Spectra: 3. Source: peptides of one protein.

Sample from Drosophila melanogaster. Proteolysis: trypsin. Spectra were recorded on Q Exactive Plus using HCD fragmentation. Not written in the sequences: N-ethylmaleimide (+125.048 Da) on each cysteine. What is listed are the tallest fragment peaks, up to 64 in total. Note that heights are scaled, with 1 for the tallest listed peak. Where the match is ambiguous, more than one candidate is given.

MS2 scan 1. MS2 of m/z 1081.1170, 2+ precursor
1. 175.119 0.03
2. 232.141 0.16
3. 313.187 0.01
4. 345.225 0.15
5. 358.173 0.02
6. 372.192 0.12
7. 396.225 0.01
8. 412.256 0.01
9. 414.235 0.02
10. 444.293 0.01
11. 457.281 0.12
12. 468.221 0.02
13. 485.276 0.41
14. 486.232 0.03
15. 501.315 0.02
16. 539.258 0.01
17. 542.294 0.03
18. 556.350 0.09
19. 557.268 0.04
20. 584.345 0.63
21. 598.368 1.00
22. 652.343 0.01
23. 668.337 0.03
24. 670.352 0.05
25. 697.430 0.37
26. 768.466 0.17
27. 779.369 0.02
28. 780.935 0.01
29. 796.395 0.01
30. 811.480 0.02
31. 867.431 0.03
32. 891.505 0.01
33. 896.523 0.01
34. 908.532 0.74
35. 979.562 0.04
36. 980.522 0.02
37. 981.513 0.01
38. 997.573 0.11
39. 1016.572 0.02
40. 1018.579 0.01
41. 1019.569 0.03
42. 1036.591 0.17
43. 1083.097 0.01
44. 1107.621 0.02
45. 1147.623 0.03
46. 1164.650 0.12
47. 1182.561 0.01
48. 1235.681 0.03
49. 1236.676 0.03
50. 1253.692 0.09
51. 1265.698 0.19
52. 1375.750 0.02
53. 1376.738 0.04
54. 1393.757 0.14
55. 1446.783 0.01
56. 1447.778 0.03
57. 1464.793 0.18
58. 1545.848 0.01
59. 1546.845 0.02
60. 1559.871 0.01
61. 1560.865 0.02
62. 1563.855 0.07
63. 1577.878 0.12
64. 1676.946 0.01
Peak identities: {"175.119": "y1", "232.141": "y2", "345.225": "y3", "444.293": "y4", "501.315": "y5", "598.368": "y6", "811.480": "y8", "908.532": "y9", "1036.591": "y10", "1164.650": "y11", "1265.698": "y12", "1393.757": "y13", "1577.878": "y15", "1676.946": "y16", "372.192": "b3", "485.276": "b4", "584.345": "b5", "697.430": "b6", "768.466": "b7", "896.523": "b8", "997.573": "b9", "1253.692": "b11", "1464.793": "b13", "1563.855": "b14", "891.505": "y9-NH3", "1019.569": "y10-NH3", "1147.623": "y11-NH3", "1375.750": "y13-H2O", "1376.738": "y13-NH3", "1559.871": "y15-H2O", "1560.865": "y15-NH3", "780.935": "y15-NH3^2", "979.562": "b9-H2O", "1107.621": "b10-H2O", "1235.681": "b11-H2O", "1446.783": "b13-H2O", "1545.848": "b14-H2O", "457.281": "a4", "556.350": "a5", "313.187": "internal LAQ", "358.173": "internal QTQ", "412.256": "internal VLAQ", "414.235": "internal LAQT", "468.221": "internal QQPN", "486.232": "internal QTQQ", "1236.676": "b11-H2O 13C", "1546.845": "b14-H2O 13C"}
Call: [-17.0265]-QLFLVLAQTQQPNVPGVLGR [99%]

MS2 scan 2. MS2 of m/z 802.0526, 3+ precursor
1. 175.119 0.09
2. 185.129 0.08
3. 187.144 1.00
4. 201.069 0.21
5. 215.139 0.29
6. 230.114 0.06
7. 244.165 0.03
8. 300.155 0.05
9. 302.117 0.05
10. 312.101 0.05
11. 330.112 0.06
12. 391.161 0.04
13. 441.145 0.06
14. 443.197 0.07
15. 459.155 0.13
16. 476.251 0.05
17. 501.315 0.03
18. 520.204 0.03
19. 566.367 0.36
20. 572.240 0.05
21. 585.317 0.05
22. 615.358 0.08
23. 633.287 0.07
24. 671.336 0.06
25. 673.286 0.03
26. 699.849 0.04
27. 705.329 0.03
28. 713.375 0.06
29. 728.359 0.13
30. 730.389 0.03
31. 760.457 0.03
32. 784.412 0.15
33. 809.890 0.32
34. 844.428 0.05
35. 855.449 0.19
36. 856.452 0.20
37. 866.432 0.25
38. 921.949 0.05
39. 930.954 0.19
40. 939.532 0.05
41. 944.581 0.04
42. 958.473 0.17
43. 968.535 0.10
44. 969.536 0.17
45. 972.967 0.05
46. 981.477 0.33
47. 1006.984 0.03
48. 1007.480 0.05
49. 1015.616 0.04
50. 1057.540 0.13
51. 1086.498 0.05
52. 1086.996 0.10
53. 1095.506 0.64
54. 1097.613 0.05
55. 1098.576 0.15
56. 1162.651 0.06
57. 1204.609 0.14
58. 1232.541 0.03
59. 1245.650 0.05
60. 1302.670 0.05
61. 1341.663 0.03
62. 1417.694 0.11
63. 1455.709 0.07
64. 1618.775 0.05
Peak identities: {"175.119": "y1", "501.315": "y4", "615.358": "y5", "730.389": "y6", "844.428": "y7", "958.473": "y8", "1057.540": "y9", "1204.609": "y10", "1341.663": "y11", "671.336": "y11^2", "699.849": "y12^2", "1455.709": "y13", "728.359": "y13^2", "1618.775": "y14", "809.890": "y14^2", "866.432": "y15^2", "930.954": "y16^2", "981.477": "y17^2", "1095.506": "y18^2", "215.139": "b2", "443.197": "b3", "673.286": "b5", "921.949": "y16-H2O^2", "972.967": "y17-NH3^2", "1086.498": "y18-H2O^2", "1086.996": "y18-NH3^2", "187.144": "a2", "302.117": "internal CT-CO", "312.101": "internal CT-H2O", "330.112": "internal CT", "441.145": "internal CTE-H2O", "459.155": "internal CTE", "572.240": "internal LCTE"}
Call: TLCTEIYGGHFVNNDNNLVR [99%]

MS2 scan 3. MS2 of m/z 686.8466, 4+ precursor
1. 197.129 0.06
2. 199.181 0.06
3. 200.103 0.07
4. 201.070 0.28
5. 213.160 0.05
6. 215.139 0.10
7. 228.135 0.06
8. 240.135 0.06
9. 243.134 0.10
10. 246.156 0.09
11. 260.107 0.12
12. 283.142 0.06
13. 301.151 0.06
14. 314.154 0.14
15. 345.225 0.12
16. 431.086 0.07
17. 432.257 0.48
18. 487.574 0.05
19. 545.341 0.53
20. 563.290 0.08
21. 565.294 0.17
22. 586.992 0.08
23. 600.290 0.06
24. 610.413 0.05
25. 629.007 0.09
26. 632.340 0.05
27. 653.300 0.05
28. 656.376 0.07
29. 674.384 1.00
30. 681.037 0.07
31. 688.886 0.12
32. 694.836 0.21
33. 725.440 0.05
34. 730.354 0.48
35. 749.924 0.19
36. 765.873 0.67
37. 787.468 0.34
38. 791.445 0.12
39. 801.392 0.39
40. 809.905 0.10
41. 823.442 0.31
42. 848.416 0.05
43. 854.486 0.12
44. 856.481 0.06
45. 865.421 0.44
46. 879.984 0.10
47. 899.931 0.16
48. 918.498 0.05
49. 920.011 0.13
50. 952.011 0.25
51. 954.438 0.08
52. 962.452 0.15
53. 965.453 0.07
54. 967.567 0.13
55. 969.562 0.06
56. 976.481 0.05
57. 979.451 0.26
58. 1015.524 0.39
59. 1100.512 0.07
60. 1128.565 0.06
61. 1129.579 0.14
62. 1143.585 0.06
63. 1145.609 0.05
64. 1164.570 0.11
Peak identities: {"246.156": "y2", "345.225": "y3", "432.257": "y4", "545.341": "y5", "674.384": "y6", "787.468": "y7", "1015.524": "y8", "1143.585": "y9", "260.107": "b2", "962.452": "b8", "694.836": "b12^2", "730.354": "b13^2", "765.873": "b14^2", "801.392": "b15^2", "865.421": "b16^2", "979.451": "b17^2", "653.300": "b17^3", "1100.512": "b19^2", "656.376": "y6-H2O", "563.290": "y9-H2O^2", "200.103": "internal AQ", "215.139": "internal LE-CO", "243.134": "internal LE"}
Call: MQLSEHVHPSLEAAAQCIELSVAR [99%]

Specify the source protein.
Complex I assembly factor Egm, mitochondrial (Egm, Q5U117).

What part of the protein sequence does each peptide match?
QLFLVLAQTQQPNVPGVLGR (241-260), MQLSEHVHPSLEAAAQCIELSVAR (502-525), TLCTEIYGGHFVNNDNNLVR (599-618).

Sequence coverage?
10% of the sequence (64 out of 639 residues).